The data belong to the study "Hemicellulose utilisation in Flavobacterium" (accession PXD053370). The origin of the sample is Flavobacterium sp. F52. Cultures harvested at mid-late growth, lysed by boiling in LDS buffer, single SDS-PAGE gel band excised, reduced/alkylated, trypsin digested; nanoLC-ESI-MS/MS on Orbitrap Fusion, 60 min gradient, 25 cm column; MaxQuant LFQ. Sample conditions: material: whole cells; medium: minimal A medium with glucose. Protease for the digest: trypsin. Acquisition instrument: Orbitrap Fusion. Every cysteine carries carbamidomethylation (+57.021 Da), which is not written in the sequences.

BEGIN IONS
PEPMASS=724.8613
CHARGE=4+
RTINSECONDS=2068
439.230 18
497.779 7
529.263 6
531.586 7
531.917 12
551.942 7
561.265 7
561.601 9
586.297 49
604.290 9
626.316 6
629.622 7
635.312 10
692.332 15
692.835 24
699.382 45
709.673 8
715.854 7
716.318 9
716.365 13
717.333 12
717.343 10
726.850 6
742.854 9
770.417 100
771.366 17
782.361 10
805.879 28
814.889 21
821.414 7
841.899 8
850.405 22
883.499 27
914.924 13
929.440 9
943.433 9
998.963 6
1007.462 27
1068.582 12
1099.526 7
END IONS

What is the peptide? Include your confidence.
- KEEIFAQHGGATNTGSAEGQIALFTYR, 99%

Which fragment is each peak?
y3 439.230 | y4 586.297 | y5 699.382 | y6 770.417 | y7 883.499 | y9 1068.582 | y26^4+ 692.835 | b12^2+ 635.312 | b13^2+ 692.332 | b14^2+ 742.854 | b15^2+ 771.366 | b16^2+ 814.889 | b17^2+ 850.405 | b18^2+ 914.924 | b19^2+ 943.433 | b20^2+ 1007.462 | b21^3+ 709.673 | b22^2+ 1099.526 | b12-H2O^2+ 626.316 | b16-H2O^2+ 805.879 | b17-NH3^2+ 841.899 | b20-NH3^2+ 998.963